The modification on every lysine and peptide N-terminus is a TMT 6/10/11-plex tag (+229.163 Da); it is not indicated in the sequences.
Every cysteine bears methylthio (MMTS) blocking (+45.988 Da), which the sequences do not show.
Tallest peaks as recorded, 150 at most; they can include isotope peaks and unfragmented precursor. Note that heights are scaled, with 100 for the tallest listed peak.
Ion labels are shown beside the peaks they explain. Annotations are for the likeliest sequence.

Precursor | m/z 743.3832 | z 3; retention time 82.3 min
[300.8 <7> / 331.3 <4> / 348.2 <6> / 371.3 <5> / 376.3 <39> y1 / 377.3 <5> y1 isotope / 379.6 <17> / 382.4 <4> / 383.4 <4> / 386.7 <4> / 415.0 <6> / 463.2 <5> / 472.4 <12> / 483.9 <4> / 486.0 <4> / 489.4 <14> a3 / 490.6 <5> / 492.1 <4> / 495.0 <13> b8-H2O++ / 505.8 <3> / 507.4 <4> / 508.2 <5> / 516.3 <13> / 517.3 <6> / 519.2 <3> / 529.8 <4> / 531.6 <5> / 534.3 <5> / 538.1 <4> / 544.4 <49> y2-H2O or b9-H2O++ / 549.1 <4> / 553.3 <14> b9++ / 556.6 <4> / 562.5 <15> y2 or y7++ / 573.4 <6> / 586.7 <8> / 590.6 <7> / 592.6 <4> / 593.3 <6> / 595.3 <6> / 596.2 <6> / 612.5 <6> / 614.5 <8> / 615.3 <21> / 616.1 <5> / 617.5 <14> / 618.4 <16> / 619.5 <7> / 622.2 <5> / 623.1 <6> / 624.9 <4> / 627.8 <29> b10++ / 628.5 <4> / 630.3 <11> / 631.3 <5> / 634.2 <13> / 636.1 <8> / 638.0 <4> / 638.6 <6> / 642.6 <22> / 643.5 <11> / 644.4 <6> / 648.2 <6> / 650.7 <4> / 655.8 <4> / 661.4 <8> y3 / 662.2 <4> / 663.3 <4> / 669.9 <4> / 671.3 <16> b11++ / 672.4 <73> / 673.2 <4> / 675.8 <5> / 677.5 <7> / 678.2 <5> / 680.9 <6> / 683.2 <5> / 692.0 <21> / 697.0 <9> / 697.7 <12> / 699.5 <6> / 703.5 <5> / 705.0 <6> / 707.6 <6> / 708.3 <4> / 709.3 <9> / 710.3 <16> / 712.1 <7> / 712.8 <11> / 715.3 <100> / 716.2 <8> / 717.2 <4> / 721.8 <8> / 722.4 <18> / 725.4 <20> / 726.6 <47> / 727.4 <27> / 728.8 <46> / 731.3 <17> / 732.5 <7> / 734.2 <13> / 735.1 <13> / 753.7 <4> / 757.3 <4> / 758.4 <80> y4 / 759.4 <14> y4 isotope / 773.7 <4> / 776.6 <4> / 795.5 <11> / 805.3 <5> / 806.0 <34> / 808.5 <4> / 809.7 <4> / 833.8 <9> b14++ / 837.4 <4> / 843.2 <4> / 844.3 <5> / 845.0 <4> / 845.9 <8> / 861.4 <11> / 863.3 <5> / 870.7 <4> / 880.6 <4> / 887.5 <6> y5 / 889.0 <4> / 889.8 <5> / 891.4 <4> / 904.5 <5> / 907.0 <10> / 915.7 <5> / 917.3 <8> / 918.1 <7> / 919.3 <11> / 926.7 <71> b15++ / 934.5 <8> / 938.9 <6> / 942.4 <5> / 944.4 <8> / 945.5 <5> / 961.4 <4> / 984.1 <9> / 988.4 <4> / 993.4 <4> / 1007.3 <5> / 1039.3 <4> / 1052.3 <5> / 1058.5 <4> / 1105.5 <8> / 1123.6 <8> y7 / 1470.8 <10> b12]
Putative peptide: TVSSSEVSVCSEPVWK
Confidence: strong
Modifications: only the fixed ones
Monoisotopic mass: 2227.1270 Da
Error: +0.3 ppm
Bonds covered: 7 of 15
Species: Homo sapiens
Precursor neutral mass: 2227.128 Da

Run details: The biological material was derived from Homo sapiens. Enzymatic digestion was performed using trypsin. Instrument: Orbitrap Fusion Lumos (fragmentation by CID). Low-resolution MS/MS; allow 0.5 m/z on fragment masses.